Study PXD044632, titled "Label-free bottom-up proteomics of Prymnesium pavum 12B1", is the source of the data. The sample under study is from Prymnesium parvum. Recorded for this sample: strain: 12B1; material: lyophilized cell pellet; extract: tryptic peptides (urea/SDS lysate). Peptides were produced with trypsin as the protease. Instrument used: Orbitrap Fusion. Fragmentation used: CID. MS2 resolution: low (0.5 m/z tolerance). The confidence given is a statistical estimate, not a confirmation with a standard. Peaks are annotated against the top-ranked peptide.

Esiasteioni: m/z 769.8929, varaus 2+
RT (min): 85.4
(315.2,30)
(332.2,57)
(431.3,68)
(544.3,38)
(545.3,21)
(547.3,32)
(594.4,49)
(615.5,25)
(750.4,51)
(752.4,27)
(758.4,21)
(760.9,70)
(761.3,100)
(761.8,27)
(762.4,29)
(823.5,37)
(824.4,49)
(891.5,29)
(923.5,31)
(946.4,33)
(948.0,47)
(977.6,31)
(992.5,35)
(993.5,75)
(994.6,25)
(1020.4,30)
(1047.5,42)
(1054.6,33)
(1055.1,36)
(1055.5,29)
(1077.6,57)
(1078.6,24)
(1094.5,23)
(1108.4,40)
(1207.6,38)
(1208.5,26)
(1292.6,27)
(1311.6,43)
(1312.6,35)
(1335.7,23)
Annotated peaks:
- 332.2: y3
- 431.3: y4
- 544.3: y5
- 615.5: y6
- 762.4: y7
- 891.5: y8
- 1020.4: y9
- 1077.6: y10
- 1292.6: y12
- 1108.4: b10
- 1207.6: b11
- 1335.7: b12
- 760.9: prec-H2O 2+
- 1078.6: y10 isotope
- 1208.5: b11 isotope
Suggested sequence: FVNTGEEFALVQGK
Assignment confidence: very high
PTMs: none
Elemental formula: C70H107N17O22
Calculated monoisotopic mass: 1537.7777 Da
Share of listed intensity explained: 38%
Backbone bonds with an ion: 10 of 13
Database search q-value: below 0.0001
Protein: UTP--glucose-1-phosphate uridylyltransferase (AB1Y20_019227, A0AB34JU16)
Neutral mass: 1537.771 Da
Residues whose order the peaks leave open: F1-V2, N3-T4, G13-K14